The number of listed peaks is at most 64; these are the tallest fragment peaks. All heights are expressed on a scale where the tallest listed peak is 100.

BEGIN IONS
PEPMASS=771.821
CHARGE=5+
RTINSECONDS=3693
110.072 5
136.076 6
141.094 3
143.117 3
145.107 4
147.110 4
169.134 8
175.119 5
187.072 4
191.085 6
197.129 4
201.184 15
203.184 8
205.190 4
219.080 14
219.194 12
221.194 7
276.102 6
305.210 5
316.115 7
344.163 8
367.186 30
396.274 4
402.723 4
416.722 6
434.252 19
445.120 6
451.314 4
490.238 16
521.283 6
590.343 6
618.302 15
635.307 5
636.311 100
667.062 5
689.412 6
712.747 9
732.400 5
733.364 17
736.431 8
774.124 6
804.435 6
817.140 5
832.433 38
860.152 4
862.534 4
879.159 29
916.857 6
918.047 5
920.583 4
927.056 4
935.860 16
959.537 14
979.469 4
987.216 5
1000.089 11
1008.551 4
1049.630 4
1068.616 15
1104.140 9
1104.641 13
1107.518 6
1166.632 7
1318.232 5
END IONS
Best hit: [iTRAQ8plex]-ESDPVM[Oxidation]AGIGEEIAHFQK[iTRAQ8plex]ELEELK[iTRAQ8plex]AR
Assignment confidence: very strong
Formula: C148[13C]21H276N43[15N]3O53S
Calculated mass: 3854.0652 Da
Intensity explained: 73%
Backbone bonds with an ion: 20 of 25
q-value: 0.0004
Source protein: Nucleoporin 214 (Nup214, D4ACK1)
Location: 694-719
Precursor neutral mass: 3854.069 Da
Assigned peaks: 110.072 is H immonium | 169.134 is internal PV-CO | 175.119 is y1+ | 187.072 is internal GE | 191.085 is internal M[Oxidation]A-CO | 197.129 is internal PV | 219.080 is internal M[Oxidation]A | 276.102 is internal M[Oxidation]AG | 305.210 is tag ion | 316.115 is internal GEE | 344.163 is internal PVM[Oxidation] | 396.274 is y4++ | 434.252 is b1+ | 521.283 is b2+ | 618.302 is b3-H2O+ | 636.311 is b3+ | 667.062 is y11+++ | 712.747 is y12+++ | 733.364 is b4+ | 736.431 is y13+++ | 774.124 is y14+++ | 804.435 is a5+ | 817.140 is y15+++ | 832.433 is b5+ | 860.152 is y16+++ | 862.534 is y9++ | 879.159 is y17+++ | 916.857 is y18+++ | 918.047 is y10-NH3++ | 920.583 is y5+ | 935.860 is y19+++ | 959.537 is y20+++ | 979.469 is b6+ | 1000.089 is y11++ | 1008.551 is y21+++ | 1049.630 is y6+ | 1068.616 is y12++ | 1104.140 is y13++ | 1104.641 is y13++ isotope | 1107.518 is b8+ | 1318.232 is y17++

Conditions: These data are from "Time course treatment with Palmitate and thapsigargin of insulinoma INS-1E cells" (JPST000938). The analysed material came from Rattus rattus. The sample: material: INS-1E insulinoma cells; strain: INS-1E. The digesting enzyme was trypsin. The spectra come from LTQ Orbitrap Velos, and fragmentation was by HCD.